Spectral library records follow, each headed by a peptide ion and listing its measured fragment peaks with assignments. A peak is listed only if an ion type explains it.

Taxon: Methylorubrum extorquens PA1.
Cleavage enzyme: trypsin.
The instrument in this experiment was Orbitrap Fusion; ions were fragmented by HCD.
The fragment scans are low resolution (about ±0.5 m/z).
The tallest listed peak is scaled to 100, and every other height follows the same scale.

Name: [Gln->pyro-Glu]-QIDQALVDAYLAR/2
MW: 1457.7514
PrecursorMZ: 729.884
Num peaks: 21
175.05 14 y1
197.09 13 a2
359.37 18 y3
451.26 10 b4-NH3
468.14 41 b4
496.40 12 y9^2
521.36 13 b5-H2O
522.34 22 y4
539.32 100 b5
540.32 12 b5 M+1
593.27 36 y5
594.33 8 y5 M+1
652.40 8 b6
708.45 69 y6
709.37 21 y6 M+1
751.61 9 b7
807.49 69 y7
808.68 17 y7 M+1
920.70 45 y8
921.65 17 y8 M+1
991.65 21 y9
Estimated probability: 99%

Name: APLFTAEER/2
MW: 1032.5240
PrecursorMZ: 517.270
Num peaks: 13
120.14 27 imm F
141.12 48 a2
169.16 59 b2
175.14 46 y1
282.25 24 b3
304.11 17 y2
481.78 56 y8^2
504.25 22 y4
605.36 90 y5
606.33 18 y5 M+1
752.44 100 y6
753.43 28 y6 M+1
865.54 58 y7
Estimated probability: 99%